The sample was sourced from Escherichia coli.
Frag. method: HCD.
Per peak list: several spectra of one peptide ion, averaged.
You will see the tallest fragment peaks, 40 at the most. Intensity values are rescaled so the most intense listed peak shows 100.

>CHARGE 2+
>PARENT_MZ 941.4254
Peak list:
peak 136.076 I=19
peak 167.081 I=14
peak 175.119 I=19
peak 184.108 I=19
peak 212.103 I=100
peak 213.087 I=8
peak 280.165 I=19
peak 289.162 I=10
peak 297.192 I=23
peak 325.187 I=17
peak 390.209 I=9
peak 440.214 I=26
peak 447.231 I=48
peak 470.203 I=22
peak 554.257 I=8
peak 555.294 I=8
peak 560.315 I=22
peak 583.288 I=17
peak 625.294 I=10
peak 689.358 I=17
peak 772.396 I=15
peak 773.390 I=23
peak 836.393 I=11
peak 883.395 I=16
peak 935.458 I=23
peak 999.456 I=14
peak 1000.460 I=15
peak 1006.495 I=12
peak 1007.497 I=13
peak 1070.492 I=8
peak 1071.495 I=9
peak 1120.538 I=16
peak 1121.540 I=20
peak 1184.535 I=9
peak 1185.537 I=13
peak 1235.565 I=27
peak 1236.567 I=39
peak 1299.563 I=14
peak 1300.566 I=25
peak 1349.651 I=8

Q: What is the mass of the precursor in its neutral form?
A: The calculation (m/z − 1.00728) × 2 returns 1880.836 Da.

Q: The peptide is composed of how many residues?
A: 16 residues long.

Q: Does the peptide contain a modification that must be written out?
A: Yes; cyclisation to pyroglutamate on Q1 and oxidation on M10.

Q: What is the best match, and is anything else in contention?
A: Q(-17.03)FPNIDNAYM(+15.99)ELGTNR
Match probability: 0.99

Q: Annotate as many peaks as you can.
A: 136.076 is immonium Y, 175.119 is y1, 289.162 is y2, 325.187 is int(PNI), 390.209 is y3, 440.214 is int(PNID), 447.231 is y4, 470.203 is b4, 554.257 is int(PNIDN), 555.294 is a5, 560.315 is y5, 583.288 is b5, 625.294 is int(PNIDNA), 689.358 is y6, 772.396 is y7-CH4SO, 836.393 is y7, 883.395 is b8, 935.458 is y8-CH4SO, 999.456 is y8, 1000.460 is y8 isotope, 1006.495 is y9-CH4SO, 1007.497 is y9-CH4SO isotope, 1070.492 is y9, 1071.495 is y9 isotope, 1120.538 is y10-CH4SO, 1121.540 is y10-CH4SO isotope, 1184.535 is y10, 1185.537 is y10 isotope, 1235.565 is y11-CH4SO, 1236.567 is y11-CH4SO isotope, 1299.563 is y11

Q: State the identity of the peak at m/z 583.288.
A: The peak at m/z 583.288 is assigned to b5, which represents the first 5 residues (QFPNI), charge 1+.

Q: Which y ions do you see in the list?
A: y1, y2, y3, y4, y5, y6, y7, y8, y9, y10 and y11.

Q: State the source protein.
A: Glutamine-binding periplasmic protein (glnH, P0AEQ3), residues 157 to 172.

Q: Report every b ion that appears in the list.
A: b4, b5 and b8.